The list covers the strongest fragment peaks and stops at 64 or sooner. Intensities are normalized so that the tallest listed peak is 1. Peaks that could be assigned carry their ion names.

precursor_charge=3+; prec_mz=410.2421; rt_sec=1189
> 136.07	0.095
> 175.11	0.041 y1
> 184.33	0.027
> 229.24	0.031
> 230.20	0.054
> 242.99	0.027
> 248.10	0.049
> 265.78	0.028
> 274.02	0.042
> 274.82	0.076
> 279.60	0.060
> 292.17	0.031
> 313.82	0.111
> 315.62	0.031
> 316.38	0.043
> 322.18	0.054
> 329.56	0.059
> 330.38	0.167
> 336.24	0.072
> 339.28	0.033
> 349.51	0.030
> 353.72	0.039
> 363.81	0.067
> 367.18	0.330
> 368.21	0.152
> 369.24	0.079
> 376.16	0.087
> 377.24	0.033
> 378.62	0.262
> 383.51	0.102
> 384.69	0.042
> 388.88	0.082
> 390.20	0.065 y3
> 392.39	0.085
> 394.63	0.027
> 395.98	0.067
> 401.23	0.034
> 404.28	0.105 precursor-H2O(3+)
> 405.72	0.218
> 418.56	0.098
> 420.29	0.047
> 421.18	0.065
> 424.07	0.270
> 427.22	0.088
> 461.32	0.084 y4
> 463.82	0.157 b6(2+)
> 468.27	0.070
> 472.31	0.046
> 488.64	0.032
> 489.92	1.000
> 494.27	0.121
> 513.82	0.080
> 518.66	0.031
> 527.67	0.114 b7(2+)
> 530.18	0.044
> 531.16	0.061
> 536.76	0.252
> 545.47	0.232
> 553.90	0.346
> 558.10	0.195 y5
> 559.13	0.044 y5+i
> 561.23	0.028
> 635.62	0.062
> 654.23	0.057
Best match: [TMT6plex]-RVWPASQR
Estimated confidence: fairly high, 90%
Also possible: none found
Modifications: a TMT 6/10/11-plex tag on the N-terminus | Formula: C52[13C]4H90N17[15N]O13 | Calculated monoisotopic mass: 1227.7039 Da | Share of listed intensity explained: 12% | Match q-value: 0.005 | Measured neutral mass: 1227.704 Da | Order not shown by the fragments: R1-W3

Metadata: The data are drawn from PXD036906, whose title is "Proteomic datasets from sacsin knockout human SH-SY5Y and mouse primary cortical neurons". The biological source of the sample is Mus musculus. Enzyme used for proteolysis: trypsin. Fragmentation was done with CID. The fragment scans are low resolution (about ±0.5 m/z).